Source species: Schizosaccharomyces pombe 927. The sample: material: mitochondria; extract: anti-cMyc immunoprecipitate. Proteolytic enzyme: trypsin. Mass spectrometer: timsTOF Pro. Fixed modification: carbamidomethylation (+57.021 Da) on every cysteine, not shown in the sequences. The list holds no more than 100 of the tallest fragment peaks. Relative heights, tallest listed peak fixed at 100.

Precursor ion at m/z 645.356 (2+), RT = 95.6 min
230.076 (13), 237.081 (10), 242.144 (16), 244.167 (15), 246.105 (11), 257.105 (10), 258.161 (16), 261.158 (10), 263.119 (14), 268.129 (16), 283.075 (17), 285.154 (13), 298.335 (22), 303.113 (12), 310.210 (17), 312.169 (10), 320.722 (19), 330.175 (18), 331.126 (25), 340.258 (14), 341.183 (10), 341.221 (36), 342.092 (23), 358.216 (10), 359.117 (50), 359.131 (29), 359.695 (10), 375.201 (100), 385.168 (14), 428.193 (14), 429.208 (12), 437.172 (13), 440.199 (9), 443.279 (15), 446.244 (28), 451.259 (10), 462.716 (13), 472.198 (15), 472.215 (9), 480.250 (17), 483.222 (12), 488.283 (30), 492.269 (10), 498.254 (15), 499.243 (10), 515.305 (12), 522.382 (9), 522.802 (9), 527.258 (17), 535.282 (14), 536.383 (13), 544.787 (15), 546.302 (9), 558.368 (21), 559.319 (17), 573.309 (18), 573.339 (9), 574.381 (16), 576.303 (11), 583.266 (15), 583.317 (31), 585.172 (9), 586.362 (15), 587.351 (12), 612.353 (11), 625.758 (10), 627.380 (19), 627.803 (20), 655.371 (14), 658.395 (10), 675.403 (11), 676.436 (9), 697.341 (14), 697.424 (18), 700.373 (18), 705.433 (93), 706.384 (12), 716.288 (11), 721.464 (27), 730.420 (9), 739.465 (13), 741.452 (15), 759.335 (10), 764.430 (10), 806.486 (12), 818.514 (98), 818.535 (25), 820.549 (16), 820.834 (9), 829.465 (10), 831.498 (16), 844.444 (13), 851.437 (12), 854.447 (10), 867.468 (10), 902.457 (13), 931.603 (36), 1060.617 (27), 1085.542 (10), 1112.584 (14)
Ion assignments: 230.076 = b2, 331.126 = a3, 341.221 = NLL internal, 342.092 = b3-NH3, 359.117 = b3, 375.201 = LFN internal, 472.198 = b4, 488.283 = ILFN internal, 558.368 = y5, 705.433 = y6, 818.514 = y7, 931.603 = y8
Call: DNEILFNLLAK, 99%
Chemical formula: C59H96N14O18 | Calculated mass: 1288.7027 Da | Intensity explained: 31% | Backbone bonds with an ion: 5 of 10 | Taxon: Schizosaccharomyces pombe | Precursor neutral mass: 1288.697 Da | Order taken from the database: D1-N2, N7-K11